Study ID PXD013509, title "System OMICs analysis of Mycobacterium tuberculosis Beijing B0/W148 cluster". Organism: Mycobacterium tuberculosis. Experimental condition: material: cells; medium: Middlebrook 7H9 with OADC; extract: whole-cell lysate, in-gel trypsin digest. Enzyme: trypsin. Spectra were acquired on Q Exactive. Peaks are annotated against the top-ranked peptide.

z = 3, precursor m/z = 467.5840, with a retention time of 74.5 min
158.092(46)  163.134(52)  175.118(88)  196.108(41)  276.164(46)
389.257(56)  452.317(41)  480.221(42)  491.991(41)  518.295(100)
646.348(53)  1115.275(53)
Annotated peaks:
m/z 158.092: y1-NH3+
m/z 175.118: y1+
m/z 276.164: y2+
m/z 389.257: y3+
m/z 518.295: y4+
m/z 646.348: y5+
Sequence: GGEVLDALQELTR (confidence 90%)
Elemental formula: C59H101N17O22
Calculated monoisotopic mass: 1399.7307 Da
Precursor mass error: -0.4 ppm
Share of listed intensity explained: 59%
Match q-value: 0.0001
Measured neutral mass: 1399.730 Da
Order taken from the database: G1-L8